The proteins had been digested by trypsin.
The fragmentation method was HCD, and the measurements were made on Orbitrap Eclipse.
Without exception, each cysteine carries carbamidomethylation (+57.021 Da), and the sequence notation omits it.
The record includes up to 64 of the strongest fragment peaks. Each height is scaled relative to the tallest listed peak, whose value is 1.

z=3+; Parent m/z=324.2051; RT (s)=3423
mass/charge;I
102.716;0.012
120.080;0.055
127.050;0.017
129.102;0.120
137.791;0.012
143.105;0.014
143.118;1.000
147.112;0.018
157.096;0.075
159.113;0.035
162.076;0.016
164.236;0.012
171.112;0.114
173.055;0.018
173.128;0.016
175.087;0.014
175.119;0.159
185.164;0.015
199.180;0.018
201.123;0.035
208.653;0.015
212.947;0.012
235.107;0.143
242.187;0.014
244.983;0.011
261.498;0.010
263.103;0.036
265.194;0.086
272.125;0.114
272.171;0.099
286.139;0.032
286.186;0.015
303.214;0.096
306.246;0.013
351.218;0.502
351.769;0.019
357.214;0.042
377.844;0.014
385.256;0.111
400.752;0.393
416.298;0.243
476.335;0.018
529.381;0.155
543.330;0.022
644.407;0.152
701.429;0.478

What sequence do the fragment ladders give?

Precursor m/z 324.2051, charge 3+, neutral mass 969.593 Da.

From a start of water plus a proton (19.018), the y ions read from the C-terminal end:
y1 175.119: +156.101 = R
y2 303.214: +128.095 = K
y3 416.298: +113.084 = L/I
y4 529.381: +113.083 = L/I
y5 644.407: +115.026 = D
y6 701.429: +57.022 = G
Whole peptide (MH+) minus the last y ion: 269.17 = a gap that fits L/I + R (order open)

So far the sequence reads (269.17 Da)GDLLKR, with masses in place of the unread parts. Mass does not tell L from I, so L stands for either.

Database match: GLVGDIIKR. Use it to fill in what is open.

Gap 269.17 -> GLV (269.174)
Calculated mass 969.597 Da; observed 969.593 Da.

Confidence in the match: very strong, 99%
Matched peaks:
y1	175.119
y2	303.214
y3	416.298
y3++	208.653
y4	529.381
y4++	265.194
y5	644.407
y6	701.429
y6++	351.218
y7++	400.752
b2	171.112
y2-NH3	286.186
a2	143.118
a3	242.187
internal-VG-CO	129.102
internal-VG	157.096
internal-GD	173.055
internal-VGD	272.125
internal-GDI	286.139